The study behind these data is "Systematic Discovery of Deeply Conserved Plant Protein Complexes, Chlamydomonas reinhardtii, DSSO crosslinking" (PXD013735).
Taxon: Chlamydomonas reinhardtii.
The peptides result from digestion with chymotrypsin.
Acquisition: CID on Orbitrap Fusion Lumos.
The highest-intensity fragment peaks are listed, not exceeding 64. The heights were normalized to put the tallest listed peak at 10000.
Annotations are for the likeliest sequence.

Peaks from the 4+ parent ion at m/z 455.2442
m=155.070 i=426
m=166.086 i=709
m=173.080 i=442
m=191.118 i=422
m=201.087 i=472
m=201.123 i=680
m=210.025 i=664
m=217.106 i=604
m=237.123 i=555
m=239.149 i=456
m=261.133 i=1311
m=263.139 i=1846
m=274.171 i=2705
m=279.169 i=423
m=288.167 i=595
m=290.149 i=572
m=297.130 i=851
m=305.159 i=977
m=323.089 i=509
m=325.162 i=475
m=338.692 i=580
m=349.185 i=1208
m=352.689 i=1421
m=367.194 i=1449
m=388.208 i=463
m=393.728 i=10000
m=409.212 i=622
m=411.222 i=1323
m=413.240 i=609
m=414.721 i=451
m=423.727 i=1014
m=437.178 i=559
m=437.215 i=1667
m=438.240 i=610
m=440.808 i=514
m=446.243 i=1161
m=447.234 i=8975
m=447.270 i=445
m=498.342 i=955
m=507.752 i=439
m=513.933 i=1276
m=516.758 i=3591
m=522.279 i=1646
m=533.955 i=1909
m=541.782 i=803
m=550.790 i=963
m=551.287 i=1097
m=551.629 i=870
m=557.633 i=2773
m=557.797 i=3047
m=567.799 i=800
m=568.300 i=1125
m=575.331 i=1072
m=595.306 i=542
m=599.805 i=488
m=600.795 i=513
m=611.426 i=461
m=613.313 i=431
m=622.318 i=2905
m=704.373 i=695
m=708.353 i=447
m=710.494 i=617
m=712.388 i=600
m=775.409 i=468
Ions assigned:
ion	m/z
y1	166.086
y2	279.169
y6++	393.728
y9++	522.279
y10++	557.797
y11++	622.318
y14+++	533.955
y15+++	557.633
b5	575.331
b5++	288.167
b6	704.373
b6++	352.689
b7	775.409
b7++	388.208
b8++	423.727
b10++	516.758
b14+++	513.933
b15+++	551.629
y11-H2O++	613.313
b8-H2O++	414.721
b10-H2O++	507.752
a2	191.118
int. EA	201.087
int. TV	201.123
Interpretation: FARTVEAAADLKEHLF (0.99)
Modified residues: none
Chemical formula: C83H128N22O24
Calculated monoisotopic mass: 1816.9472 Da
Precursor error: +0.3 ppm
Matched intensity: 48%
Bond coverage: 9 of 15
Protein: Uncharacterized protein (CHLRE_10g443350v5, A0A2K3DAN2)
Residues: 963-978
Organism: Chlamydomonas reinhardtii
Measured neutral mass: 1816.948 Da
Order not shown by the fragments: R3-V5, A9-D10, L11-H14